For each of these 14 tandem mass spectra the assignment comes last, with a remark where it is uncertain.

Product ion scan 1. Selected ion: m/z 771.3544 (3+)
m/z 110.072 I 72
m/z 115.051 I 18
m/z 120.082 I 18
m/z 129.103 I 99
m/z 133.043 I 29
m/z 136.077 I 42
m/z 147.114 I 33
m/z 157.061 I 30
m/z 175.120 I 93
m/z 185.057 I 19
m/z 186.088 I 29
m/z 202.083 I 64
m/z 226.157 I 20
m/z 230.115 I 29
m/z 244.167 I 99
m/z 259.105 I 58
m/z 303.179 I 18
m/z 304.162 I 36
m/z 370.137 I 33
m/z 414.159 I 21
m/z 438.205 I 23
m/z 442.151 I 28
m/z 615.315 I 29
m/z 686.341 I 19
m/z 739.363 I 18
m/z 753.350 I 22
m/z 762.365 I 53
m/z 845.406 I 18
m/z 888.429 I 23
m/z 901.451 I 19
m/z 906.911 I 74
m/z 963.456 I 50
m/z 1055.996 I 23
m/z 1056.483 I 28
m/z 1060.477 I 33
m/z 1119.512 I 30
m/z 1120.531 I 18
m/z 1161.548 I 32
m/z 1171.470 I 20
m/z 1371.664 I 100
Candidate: SNGQLGSC(+57.02)HPLTGDC(+57.02)INQEPK - 0.99
Peak identities: 110.072 -> immonium H, 129.103 -> y1-H2O, 133.043 -> immonium C(cam), 147.114 -> y1, 185.057 -> b2-NH3, 186.088 -> int(GQ), 202.083 -> b2, 226.157 -> y2-H2O, 244.167 -> y2, 259.105 -> b3, 370.137 -> b4-NH3, 442.151 -> int(GSC(+57.02)H), 615.315 -> y5, 686.341 -> y12 2+, 888.429 -> y7, 906.911 -> y16 2+, 963.456 -> y17 2+, 1055.996 -> y19 2+, 1060.477 -> y9, 1371.664 -> y12

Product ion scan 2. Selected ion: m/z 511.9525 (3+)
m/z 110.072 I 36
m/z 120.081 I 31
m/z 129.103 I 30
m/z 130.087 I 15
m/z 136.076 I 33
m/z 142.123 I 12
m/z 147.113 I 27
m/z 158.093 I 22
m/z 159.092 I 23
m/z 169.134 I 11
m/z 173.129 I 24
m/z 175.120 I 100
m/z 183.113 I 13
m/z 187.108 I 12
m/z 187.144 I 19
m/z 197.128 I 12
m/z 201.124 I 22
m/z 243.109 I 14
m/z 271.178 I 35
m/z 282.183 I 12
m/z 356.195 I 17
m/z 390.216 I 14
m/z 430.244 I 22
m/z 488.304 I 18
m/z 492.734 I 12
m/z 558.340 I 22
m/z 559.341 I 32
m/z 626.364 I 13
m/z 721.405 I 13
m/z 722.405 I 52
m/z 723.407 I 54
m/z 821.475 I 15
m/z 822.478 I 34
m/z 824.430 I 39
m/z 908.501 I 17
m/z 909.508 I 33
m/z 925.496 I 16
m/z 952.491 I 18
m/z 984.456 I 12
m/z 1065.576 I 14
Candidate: INQLLQDT(-18.01)PVASPR - 0.55; or INQLLQD(-18.01)TPVASPR - 0.35
These differ only in where the modification sits.
Peak identities for the first candidate: 158.093 -> y1-NH3, 175.120 -> y1, 356.195 -> b3, 430.244 -> y4, 626.364 -> y6, 824.430 -> y8, 952.491 -> y9, 1065.576 -> y10

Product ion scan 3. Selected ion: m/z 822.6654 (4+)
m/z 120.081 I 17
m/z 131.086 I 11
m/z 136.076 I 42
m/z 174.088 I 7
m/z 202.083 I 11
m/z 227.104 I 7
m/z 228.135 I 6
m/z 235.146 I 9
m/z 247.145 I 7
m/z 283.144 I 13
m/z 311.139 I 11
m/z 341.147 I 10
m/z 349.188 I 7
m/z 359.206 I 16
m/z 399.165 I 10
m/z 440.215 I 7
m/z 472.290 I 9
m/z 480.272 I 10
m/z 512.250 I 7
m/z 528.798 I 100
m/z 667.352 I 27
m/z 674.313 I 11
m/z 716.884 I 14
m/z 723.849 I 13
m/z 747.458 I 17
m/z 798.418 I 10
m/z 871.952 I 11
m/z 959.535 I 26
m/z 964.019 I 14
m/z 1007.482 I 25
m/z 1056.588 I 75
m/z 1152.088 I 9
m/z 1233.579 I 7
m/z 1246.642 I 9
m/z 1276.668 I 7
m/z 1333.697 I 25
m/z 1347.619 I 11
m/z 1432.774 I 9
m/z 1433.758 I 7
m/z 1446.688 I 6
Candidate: NSNTLLNLDPENVVFYVGGYPPDFKLPSR plus a sodium ion in place of a proton (+21.982 Da), site not determined - 0.90
Peak identities: 120.081 -> immonium F, 136.076 -> immonium Y, 174.088 -> a2, 202.083 -> b2, 228.135 -> y4-NH3 2+, 247.145 -> int(VF), 283.144 -> int(FY-CO), 311.139 -> int(FY), 359.206 -> y3, 399.165 -> b4-H2O, 440.215 -> int(NLDP), 472.290 -> y4, 480.272 -> y8 2+, 512.250 -> b5-H2O, 528.798 -> y9 2+, 667.352 -> y12 2+, 716.884 -> y13 2+, 747.458 -> y6, 798.418 -> y14 2+, 871.952 -> y15 2+, 959.535 -> y8, 1056.588 -> y9, 1152.088 -> y20 2+, 1233.579 -> b11, 1276.668 -> y11, 1333.697 -> y12, 1347.619 -> b12, 1432.774 -> y13, 1446.688 -> b13

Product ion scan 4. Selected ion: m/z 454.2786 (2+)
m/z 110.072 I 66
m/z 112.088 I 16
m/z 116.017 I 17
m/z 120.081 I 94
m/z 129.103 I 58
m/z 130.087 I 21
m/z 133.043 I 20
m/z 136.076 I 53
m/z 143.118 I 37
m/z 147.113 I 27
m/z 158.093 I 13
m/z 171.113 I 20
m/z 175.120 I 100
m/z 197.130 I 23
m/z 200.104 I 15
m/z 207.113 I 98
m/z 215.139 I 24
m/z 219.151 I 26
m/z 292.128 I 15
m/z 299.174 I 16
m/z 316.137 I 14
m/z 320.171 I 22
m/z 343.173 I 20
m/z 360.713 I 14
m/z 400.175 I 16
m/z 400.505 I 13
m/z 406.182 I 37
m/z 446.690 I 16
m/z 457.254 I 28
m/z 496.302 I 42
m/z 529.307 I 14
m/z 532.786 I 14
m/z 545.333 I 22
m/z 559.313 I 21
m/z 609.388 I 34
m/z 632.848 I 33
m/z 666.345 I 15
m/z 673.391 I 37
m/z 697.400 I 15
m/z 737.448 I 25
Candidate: VAQIALHR - 0.95
Peak identities: 110.072 -> immonium H, 112.088 -> immonium R-NH3, 143.118 -> a2, 158.093 -> y1-NH3, 171.113 -> b2, 175.120 -> y1, 299.174 -> b3, 360.713 -> y6-NH3 2+, 496.302 -> y4, 609.388 -> y5, 737.448 -> y6

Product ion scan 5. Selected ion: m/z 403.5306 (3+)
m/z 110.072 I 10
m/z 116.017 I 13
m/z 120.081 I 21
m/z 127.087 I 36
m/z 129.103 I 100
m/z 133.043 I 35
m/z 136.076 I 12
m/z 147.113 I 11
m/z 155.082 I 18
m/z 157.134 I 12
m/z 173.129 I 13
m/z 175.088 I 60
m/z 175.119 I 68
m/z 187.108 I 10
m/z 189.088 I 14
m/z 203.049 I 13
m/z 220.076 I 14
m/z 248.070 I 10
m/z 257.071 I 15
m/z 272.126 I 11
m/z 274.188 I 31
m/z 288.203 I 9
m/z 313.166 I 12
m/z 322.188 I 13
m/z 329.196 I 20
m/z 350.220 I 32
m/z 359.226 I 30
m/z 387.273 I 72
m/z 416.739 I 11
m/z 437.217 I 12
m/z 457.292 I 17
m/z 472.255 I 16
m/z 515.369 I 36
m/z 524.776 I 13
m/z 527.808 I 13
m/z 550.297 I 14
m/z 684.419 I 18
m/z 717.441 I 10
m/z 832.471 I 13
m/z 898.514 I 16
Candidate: C(+57.02)SEDW(+15.99)KLVR - 0.90
Peak identities: 133.043 -> a1, 175.119 -> y1, 220.076 -> a2, 248.070 -> b2, 274.188 -> y2, 359.226 -> y5 2+, 387.273 -> y3, 416.739 -> y6 2+, 472.255 -> y7-H2O 2+, 515.369 -> y4, 524.776 -> y8 2+, 717.441 -> y5, 832.471 -> y6

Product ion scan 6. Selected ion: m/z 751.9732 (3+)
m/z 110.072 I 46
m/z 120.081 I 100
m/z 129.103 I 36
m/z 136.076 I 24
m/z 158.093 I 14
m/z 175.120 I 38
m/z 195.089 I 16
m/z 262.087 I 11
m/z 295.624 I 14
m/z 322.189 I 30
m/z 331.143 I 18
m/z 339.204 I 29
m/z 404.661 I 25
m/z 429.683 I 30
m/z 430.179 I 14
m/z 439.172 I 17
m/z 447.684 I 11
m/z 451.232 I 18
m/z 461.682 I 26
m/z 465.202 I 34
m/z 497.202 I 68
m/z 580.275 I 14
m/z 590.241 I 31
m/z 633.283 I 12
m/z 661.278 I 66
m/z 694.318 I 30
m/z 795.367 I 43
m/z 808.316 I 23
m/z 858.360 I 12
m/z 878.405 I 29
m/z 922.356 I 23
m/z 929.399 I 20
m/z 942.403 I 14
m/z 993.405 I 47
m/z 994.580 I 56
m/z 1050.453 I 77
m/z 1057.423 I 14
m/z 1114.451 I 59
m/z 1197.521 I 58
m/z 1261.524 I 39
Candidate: HGFTM(+31.99)AMNAFGDM(+15.99)TNEEFR - 0.45; or HGFTMAM(+31.99)NAFGDM(+15.99)TNEEFR - 0.40
These differ only in where the modification sits.
Peak identities for the first candidate: 110.072 -> immonium H, 120.081 -> immonium F, 158.093 -> y1-NH3, 175.120 -> y1, 195.089 -> b2, 322.189 -> y2, 404.661 -> b7 2+, 451.232 -> y3, 461.682 -> b8 2+, 497.202 -> b9 2+, 580.275 -> y4, 590.241 -> b11-H2O 2+, 694.318 -> y5, 795.367 -> y6, 808.316 -> b7, 878.405 -> y7-CH4SO, 922.356 -> b8, 942.403 -> y7, 993.405 -> b9, 1050.453 -> y9-CH4SO, 1057.423 -> y8, 1114.451 -> y9, 1197.521 -> y10-CH4SO, 1261.524 -> y10

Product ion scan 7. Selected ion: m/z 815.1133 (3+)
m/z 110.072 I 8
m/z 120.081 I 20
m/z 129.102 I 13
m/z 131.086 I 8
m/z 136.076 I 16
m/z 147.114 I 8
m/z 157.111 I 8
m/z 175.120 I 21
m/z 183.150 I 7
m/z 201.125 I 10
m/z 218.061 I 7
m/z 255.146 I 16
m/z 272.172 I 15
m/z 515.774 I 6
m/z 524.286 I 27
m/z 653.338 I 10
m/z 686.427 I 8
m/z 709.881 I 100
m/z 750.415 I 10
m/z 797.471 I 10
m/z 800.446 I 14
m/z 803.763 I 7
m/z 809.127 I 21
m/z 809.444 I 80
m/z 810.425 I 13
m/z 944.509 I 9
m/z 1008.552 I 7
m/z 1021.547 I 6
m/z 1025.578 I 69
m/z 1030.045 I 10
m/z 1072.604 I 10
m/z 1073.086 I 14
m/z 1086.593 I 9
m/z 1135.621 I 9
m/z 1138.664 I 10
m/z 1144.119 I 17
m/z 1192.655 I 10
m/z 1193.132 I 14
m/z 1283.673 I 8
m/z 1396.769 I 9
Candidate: RTLQGLQLDLPLEEETLSLPR with a sodium ion in place of a proton (+21.982 Da); the site is not settled - 0.40
Peak identities: 157.111 -> y1-H2O, 175.120 -> y1, 201.125 -> int(LS), 255.146 -> y2-NH3, 272.172 -> y2, 653.338 -> y11 2+, 686.427 -> y6, 709.881 -> y12 2+, 750.415 -> b13 2+, 797.471 -> b7, 809.444 -> p-NH3 3+, 944.509 -> y8, 1008.552 -> b9-NH3, 1025.578 -> b9, 1030.045 -> b18 2+, 1086.593 -> b19 2+, 1138.664 -> b10, 1144.119 -> y20 2+

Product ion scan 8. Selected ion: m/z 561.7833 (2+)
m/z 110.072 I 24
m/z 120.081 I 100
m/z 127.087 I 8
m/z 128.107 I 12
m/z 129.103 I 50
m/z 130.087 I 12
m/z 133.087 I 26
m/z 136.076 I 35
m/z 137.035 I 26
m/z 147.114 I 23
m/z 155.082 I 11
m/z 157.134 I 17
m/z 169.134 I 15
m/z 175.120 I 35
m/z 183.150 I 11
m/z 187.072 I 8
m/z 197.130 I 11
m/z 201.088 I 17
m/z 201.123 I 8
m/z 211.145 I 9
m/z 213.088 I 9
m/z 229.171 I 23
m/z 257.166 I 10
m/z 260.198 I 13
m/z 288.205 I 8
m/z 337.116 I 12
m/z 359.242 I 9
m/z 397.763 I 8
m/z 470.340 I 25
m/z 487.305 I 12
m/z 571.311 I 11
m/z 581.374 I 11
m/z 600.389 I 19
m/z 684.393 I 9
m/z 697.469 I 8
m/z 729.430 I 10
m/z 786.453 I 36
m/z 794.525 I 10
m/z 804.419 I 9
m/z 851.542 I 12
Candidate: GGAEGELQALR with a sodium ion in place of a proton (+21.982 Da) (unlocalised) - 0.90
Peak identities: 175.120 -> y1, 288.205 -> y2, 337.116 -> b4, 359.242 -> y3, 487.305 -> y4, 600.389 -> y5, 729.430 -> y6, 786.453 -> y7

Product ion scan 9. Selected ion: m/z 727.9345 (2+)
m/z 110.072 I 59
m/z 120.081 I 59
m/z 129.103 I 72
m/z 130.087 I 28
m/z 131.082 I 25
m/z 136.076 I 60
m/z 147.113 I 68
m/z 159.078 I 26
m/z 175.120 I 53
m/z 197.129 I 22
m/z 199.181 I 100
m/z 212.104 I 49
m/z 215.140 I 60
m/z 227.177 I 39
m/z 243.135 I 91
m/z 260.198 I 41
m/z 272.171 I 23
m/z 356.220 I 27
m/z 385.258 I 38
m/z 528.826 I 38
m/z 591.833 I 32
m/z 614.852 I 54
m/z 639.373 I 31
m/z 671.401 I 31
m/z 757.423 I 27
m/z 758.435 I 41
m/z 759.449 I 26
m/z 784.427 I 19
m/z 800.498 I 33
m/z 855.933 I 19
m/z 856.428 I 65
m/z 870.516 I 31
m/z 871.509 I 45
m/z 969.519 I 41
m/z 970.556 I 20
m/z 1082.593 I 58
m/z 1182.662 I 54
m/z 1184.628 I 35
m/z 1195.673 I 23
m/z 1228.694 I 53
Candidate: LLGDAK(+57.02)ELANILK - 0.70
Peak identities: 129.103 -> y1-H2O, 130.087 -> y1-NH3, 147.113 -> y1, 199.181 -> a2, 227.177 -> b2, 260.198 -> y2, 528.826 -> y9 2+, 614.852 -> y11 2+, 671.401 -> y12 2+, 784.427 -> b7, 800.498 -> y7, 1082.593 -> b10, 1195.673 -> b11, 1228.694 -> y11

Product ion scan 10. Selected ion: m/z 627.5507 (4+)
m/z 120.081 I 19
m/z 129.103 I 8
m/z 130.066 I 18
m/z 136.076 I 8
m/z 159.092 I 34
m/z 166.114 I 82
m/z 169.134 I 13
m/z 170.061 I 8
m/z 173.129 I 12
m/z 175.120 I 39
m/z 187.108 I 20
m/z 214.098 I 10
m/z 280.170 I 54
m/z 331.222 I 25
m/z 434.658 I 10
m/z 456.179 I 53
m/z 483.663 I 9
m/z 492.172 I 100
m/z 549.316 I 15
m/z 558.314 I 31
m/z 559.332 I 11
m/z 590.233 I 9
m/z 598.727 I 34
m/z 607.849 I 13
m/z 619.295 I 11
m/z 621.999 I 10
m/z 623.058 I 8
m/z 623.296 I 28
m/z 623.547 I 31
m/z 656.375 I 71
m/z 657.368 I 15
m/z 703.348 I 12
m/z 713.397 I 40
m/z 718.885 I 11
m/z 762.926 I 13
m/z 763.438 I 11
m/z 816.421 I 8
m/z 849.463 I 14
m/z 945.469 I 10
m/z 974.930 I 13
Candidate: WWQSQNDVNPVSLQLDLDRR with a calcium ion in place of two protons (+37.947 Da); the site is not settled - 0.40
Peak identities: 159.092 -> immonium W, 166.114 -> y2 2+, 175.120 -> y1, 187.108 -> int(VS), 280.170 -> y4 2+, 331.222 -> y2, 558.314 -> y9 2+, 559.332 -> y4, 607.849 -> y10 2+, 623.296 -> p-NH3 4+, 623.547 -> p-NH3 4+ iso1, 656.375 -> y11 2+, 713.397 -> y12 2+, 762.926 -> y13 2+

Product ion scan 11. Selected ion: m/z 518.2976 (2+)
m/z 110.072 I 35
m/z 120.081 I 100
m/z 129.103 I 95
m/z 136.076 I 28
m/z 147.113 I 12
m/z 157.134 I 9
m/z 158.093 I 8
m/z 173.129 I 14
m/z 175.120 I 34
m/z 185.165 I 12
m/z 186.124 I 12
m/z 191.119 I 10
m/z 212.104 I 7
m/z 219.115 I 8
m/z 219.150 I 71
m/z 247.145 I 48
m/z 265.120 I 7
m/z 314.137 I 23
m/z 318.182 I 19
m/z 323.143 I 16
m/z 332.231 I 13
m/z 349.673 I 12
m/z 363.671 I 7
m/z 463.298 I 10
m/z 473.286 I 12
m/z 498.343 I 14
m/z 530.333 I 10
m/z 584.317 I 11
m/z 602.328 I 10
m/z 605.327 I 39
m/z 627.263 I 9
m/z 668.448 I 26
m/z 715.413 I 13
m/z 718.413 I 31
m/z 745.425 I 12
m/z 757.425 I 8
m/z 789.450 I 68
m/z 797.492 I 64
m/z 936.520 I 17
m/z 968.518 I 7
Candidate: VFALGTDGKK - 0.99
Peak identities: 120.081 -> immonium F, 129.103 -> y1-H2O, 147.113 -> y1, 186.124 -> int(GK), 191.119 -> int(FA-CO), 219.115 -> int(FA), 219.150 -> a2, 247.145 -> b2, 318.182 -> b3, 332.231 -> y3, 605.327 -> y6, 718.413 -> y7, 789.450 -> y8, 936.520 -> y9

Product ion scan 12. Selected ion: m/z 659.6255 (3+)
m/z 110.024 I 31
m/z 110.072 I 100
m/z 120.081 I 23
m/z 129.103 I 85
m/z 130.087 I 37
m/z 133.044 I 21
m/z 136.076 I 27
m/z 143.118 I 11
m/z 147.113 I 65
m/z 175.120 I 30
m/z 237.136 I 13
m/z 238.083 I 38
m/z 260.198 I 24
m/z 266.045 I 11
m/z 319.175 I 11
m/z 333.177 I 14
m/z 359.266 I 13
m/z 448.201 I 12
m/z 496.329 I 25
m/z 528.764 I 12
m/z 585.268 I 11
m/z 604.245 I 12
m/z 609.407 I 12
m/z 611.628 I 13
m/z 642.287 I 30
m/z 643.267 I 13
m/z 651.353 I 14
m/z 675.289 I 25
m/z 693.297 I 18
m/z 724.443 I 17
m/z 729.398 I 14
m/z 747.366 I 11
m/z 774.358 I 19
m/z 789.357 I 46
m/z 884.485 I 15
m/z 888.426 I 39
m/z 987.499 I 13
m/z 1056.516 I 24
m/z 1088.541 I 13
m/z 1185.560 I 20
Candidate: C(+47.98)NDGKWHTVVFGHDGEK - 0.85
Peak identities: 110.072 -> immonium H, 120.081 -> immonium F, 129.103 -> y1-H2O, 130.087 -> y1-NH3, 147.113 -> y1, 266.045 -> b2, 333.177 -> y3, 448.201 -> y4, 585.268 -> y5, 642.287 -> y6, 789.357 -> y7, 888.426 -> y8, 987.499 -> y9, 1088.541 -> y10

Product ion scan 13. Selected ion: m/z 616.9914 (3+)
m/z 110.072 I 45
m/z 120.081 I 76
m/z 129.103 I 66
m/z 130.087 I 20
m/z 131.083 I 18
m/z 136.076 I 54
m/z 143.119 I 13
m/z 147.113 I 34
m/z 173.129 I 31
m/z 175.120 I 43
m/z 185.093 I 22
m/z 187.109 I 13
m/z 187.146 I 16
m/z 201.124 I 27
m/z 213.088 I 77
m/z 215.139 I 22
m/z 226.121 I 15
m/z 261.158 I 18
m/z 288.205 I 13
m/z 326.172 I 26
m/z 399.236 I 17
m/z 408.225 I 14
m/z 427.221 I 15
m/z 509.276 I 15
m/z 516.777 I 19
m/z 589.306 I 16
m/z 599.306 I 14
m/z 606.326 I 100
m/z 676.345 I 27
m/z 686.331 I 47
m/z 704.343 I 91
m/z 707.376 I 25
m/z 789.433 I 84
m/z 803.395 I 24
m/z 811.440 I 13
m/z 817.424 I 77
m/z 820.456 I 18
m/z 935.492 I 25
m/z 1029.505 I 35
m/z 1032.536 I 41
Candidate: RLEMSSLPDLTPTFNK - 0.99
Peak identities: 120.081 -> immonium F, 129.103 -> y1-H2O, 130.087 -> y1-NH3, 131.083 -> y2 2+, 147.113 -> y1, 173.129 -> int(SL-CO), 185.093 -> int(PD-CO), 187.146 -> int(LT-CO), 201.124 -> int(SL), 213.088 -> int(PD), 215.139 -> int(LT), 261.158 -> y2, 326.172 -> int(LPD), 399.236 -> b3, 408.225 -> y3, 427.221 -> int(PDLT), 509.276 -> y4, 516.777 -> y9 2+, 589.306 -> y5-NH3, 599.306 -> b5-H2O, 606.326 -> y5, 676.345 -> a6, 686.331 -> b6-H2O, 704.343 -> b6, 707.376 -> y6, 789.433 -> a7, 817.424 -> b7, 820.456 -> y7, 935.492 -> y8, 1029.505 -> b9, 1032.536 -> y9

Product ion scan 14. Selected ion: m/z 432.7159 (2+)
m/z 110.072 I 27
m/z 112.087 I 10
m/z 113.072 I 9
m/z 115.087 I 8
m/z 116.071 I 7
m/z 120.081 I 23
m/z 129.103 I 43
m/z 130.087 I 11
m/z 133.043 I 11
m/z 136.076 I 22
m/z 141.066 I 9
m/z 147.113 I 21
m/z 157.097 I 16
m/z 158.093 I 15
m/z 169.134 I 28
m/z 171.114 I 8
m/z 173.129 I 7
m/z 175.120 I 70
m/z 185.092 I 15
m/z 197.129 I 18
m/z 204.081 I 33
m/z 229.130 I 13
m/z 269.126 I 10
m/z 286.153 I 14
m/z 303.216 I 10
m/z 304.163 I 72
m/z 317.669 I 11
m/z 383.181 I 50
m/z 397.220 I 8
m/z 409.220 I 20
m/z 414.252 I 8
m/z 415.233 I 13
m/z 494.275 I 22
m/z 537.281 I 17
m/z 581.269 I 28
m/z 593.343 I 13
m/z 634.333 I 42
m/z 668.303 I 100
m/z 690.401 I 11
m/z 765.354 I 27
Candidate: VPSGDFSR - 0.99
Peak identities: 112.087 -> immonium R-NH3, 120.081 -> immonium F, 157.097 -> int(PS-CO), 158.093 -> y1-NH3, 169.134 -> a2, 175.120 -> y1, 185.092 -> int(PS), 197.129 -> b2, 383.181 -> y7 2+, 409.220 -> y3, 581.269 -> y5, 668.303 -> y6, 765.354 -> y7

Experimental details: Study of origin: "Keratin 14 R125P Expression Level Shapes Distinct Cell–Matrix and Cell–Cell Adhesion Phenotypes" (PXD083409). Derived from Homo sapiens. Peptides were produced with trypsin as the protease. These spectra were measured on Q Exactive HF.